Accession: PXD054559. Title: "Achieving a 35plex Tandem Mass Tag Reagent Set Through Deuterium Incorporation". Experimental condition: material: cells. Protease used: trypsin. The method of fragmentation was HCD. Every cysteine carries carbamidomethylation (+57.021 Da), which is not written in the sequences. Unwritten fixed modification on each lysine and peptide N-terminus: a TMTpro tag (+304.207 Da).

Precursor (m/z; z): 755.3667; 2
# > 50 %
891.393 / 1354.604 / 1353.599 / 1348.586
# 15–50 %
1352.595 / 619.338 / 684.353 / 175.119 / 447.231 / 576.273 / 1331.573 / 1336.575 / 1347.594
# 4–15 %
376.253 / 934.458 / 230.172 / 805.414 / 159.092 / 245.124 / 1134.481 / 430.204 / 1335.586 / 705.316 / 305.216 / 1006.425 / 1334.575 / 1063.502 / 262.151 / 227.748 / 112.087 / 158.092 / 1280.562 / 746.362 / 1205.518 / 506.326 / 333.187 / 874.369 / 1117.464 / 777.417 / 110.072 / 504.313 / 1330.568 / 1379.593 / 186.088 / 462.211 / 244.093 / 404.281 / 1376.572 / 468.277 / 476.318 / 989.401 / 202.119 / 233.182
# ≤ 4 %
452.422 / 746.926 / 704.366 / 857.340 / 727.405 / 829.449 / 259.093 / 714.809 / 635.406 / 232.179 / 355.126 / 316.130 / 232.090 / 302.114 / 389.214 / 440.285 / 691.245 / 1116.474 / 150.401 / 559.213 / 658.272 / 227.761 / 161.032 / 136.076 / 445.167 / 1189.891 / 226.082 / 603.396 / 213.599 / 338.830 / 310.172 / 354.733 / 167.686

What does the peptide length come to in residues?
Its length is 10 residues.

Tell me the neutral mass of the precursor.
1508.719 Da, where the mass equals 2 times (m/z − 1.00728).

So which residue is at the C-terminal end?
R, that is, arginine.

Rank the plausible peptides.
AQDWEENASR (confidence 0.99)

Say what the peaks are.
112.087 is immonium R-NH3 | 158.092 is y1-NH3 | 159.092 is immonium W | 175.119 is y1 | 186.088 is int. NA | 244.093 is int. QD | 245.124 is y2-NH3 | 259.093 is int. EE | 262.151 is y2 | 302.114 is int. DW | 305.216 is cleaved tag | 316.130 is int. WE | 333.187 is y3 | 376.253 is b1 | 430.204 is y4-NH3 | 447.231 is y4 | 476.318 is a2 | 504.313 is b2 | 559.213 is int. QDWE | 576.273 is y5 | 619.338 is b3 | 705.316 is y6 | 746.362 is p-H2O^2+ | 777.417 is a4 | 805.414 is b4 | 874.369 is y7-NH3 | 891.393 is y7 | 934.458 is b5 | 989.401 is y8-NH3 | 1006.425 is y8 | 1063.502 is b6 | 1116.474 is y9-H2O | 1117.464 is y9-NH3 | 1134.481 is y9

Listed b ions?
b1, b2, b3, b4, b5 and b6.